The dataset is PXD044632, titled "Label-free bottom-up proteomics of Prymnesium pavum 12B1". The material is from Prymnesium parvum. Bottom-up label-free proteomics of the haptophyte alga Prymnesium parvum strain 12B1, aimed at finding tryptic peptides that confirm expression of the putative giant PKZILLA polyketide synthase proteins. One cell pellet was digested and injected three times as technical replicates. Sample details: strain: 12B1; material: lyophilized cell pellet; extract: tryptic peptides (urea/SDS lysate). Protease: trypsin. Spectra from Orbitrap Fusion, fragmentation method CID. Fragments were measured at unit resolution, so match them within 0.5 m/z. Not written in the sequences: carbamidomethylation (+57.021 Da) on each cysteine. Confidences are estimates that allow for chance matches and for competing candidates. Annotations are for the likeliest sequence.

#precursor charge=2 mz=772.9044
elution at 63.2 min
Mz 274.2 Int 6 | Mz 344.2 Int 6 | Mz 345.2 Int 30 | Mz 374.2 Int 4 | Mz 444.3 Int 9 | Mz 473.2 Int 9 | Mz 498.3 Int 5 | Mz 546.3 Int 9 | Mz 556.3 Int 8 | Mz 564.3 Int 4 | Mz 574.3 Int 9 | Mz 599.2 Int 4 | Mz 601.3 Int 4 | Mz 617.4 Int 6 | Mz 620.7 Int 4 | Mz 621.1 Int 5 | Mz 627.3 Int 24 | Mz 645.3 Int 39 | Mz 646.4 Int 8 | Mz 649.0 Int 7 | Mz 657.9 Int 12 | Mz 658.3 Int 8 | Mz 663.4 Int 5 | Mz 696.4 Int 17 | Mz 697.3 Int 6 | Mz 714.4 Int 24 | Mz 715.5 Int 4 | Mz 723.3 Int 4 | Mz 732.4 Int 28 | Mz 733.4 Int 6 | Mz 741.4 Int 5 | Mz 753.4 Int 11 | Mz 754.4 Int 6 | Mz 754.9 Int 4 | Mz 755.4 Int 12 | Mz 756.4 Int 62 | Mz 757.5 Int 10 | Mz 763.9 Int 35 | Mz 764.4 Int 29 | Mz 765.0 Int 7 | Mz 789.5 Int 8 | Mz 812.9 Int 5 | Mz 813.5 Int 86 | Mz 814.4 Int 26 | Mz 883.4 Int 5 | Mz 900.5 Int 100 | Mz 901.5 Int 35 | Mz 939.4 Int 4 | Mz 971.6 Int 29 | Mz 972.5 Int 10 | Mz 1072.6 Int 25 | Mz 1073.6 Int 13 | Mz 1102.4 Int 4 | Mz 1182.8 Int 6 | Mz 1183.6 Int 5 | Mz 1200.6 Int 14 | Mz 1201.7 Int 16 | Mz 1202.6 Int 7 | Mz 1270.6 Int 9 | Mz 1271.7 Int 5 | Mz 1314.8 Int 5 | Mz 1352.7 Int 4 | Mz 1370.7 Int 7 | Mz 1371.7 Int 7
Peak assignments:
mz,ion
900.5,y9
813.5,y8
756.4,y7
645.3,b6
763.9,prec-H2O²⁺
901.5,y9 M+1
345.2,y3
971.6,y10
732.4,b7
814.4,y8 M+1
1072.6,y11
627.3,b6-H2O
714.4,b7-H2O
1201.7,y12
1200.6,b12
1073.6,y11 M+1
657.9,y13²⁺
757.5,y7 M+1
972.5,y10 M+1
444.3,y4
473.2,b4
574.3,b5
546.3,a5
646.4,b6 M+1
789.5,b8
556.3,b5-H2O
1370.7,b14
1371.7,b14 M+1
1202.6,y12 M+1
1182.8,b12-H2O
344.2,b3
617.4,a6
733.4,b7 M+1
274.2,y2
1314.8,y13
883.4,y9-NH3
1271.7,b13
601.3,y12²⁺
1352.7,b14-H2O
715.5,b7-H2O M+1
723.3,y14²⁺
Putative IDs: {"VMLETASGPNTVAVR": "99%"}
Protein: Uncharacterized protein (AB1Y20_017270, A0AB34JK02); Taxon: Prymnesium parvum; Observed mass: 1543.794 Da; Order taken from the database: P9-T11